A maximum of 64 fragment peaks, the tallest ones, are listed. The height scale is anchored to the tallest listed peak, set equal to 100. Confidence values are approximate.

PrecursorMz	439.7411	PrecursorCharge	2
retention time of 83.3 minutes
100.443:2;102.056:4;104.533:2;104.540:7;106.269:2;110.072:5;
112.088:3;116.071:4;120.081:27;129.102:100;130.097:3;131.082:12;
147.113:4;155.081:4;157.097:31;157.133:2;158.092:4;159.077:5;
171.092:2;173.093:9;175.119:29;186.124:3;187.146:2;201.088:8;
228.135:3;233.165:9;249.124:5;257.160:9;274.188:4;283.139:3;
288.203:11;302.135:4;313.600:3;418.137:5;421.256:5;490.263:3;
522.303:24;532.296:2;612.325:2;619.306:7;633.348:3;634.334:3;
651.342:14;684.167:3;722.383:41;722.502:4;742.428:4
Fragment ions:
* 102.056 = E immonium
* 112.088 = R-NH3 immonium
* 120.081 = F immonium
* 129.102 = a2
* 157.097 = b2
* 158.092 = y1-NH3
* 173.093 = int(AE-CO)
* 175.119 = y1
* 201.088 = int(AE)
* 228.135 = b3
* 249.124 = int(TF)
* 257.160 = y2-NH3
* 274.188 = y2
* 302.135 = int(AET)
* 421.256 = y3
* 522.303 = y4
* 651.342 = y5
* 722.383 = y6
Ranking: {"GVAETFVR": "firm, 99%"}
Modified residues: none
Molecular formula: C39H63N11O12
Error: +2.1 ppm
Protein: Valine--tRNA ligase (valS, Q7WHM6)
Position in protein: 170-177
Observed mass: 877.468 Da
Residues whose order the peaks leave open: G1-V2

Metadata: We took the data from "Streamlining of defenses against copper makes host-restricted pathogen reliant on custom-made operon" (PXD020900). The material is from Bordetella bronchiseptica. The sample: material: cells; medium: Stainer-Scholte medium. The protein sample was treated with trypsin for digestion. What were the spectra measured on? Q Exactive.